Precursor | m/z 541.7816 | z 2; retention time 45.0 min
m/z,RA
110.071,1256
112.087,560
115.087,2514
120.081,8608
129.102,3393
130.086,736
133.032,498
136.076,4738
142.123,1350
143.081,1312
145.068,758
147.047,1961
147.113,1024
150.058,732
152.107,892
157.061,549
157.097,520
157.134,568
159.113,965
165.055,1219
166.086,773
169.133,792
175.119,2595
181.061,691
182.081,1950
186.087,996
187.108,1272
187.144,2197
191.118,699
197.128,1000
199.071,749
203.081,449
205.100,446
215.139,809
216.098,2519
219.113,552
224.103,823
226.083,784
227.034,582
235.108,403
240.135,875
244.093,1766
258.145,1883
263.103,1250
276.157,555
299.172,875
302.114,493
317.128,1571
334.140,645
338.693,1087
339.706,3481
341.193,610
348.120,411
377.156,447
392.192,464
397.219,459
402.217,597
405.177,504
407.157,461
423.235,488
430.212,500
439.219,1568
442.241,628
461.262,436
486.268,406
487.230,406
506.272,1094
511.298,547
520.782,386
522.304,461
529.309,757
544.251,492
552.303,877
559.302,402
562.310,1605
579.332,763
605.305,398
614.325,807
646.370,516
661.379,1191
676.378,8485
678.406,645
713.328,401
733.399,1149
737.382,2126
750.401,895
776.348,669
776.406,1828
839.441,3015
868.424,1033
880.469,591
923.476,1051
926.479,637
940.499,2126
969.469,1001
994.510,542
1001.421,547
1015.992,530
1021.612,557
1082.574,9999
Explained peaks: y1 at 147.11 | y2 at 276.16 | y3 at 439.22 | y4 at 552.30 | y6 at 737.38 | y7 at 868.42 | y8 at 969.47 | b2 at 215.14 | y1-H2O at 129.10 | y1-NH3 at 130.09 | y2-H2O at 258.15 | b2-H2O at 197.13 | a2 at 187.14 | Y immonium at 136.08
Sequence: LTMGQLYEK
ID confidence: 99%
Runners-up: nothing close
Backbone bonds with an ion: 7 of 8 | From protein: Gamma-aminobutyric acid receptor-associated protein-like 2 (GABARAPL2, P60520) | Residues: 89-97 | Protein's organism: Homo sapiens | Precursor neutral mass: 1081.549 Da | Residues the ladder does not order: G4-Q5

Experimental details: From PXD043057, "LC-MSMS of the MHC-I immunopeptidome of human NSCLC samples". The biological material was derived from Homo sapiens. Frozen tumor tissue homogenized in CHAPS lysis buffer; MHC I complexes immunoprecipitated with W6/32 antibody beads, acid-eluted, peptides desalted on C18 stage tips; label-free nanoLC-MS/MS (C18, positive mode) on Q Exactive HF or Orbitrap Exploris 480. The peptides were analyzed without enzymatic digestion.